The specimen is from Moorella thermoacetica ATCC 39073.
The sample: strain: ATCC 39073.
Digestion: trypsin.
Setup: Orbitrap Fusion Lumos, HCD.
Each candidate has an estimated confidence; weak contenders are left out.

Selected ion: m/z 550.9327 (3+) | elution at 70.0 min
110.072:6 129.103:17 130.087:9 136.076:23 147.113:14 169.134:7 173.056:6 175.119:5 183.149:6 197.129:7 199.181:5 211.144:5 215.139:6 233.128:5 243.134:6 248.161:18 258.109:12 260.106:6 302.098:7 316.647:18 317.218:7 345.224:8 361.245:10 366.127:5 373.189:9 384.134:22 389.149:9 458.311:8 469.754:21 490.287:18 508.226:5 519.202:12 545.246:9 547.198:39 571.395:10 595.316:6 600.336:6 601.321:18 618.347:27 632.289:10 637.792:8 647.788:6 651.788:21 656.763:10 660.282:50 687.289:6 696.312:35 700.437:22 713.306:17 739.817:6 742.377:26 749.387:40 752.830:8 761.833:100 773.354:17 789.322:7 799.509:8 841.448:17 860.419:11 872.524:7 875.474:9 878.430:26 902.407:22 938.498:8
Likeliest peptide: MDHYILEMQEITK [99%]
Modifications: none | Molecular formula: C72H115N17O23S2 | Theoretical neutral mass: 1649.7793 Da | Precursor error: -1.8 ppm | Bonds covered: 10 of 12 | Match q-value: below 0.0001 | From protein: Xylose import ATP-binding protein XylG (xylG, Q2RGX2) | Taxon: Moorella thermoacetica | Order not shown by the fragments: M1-H3
Ion assignments:
m/z 110.072: H immonium
m/z 129.103: y1-H2O
m/z 130.087: y1-NH3
m/z 136.076: Y immonium
m/z 147.113: y1
m/z 197.129: internal IT-H2O
m/z 215.139: internal IT
m/z 243.134: internal LE
m/z 248.161: y2
m/z 258.109: internal QE
m/z 260.106: internal MQ
m/z 361.245: y3
m/z 366.127: b3-H2O
m/z 384.134: b3
m/z 389.149: internal EMQ
m/z 490.287: y4
m/z 508.226: b8-H2O(2+)
m/z 519.202: a4
m/z 547.198: b4
m/z 600.336: y5-H2O
m/z 601.321: y5-NH3
m/z 618.347: y5
m/z 632.289: a5
m/z 660.282: b5
m/z 749.387: y6
m/z 860.419: y7-H2O
m/z 878.430: y7
m/z 902.407: b7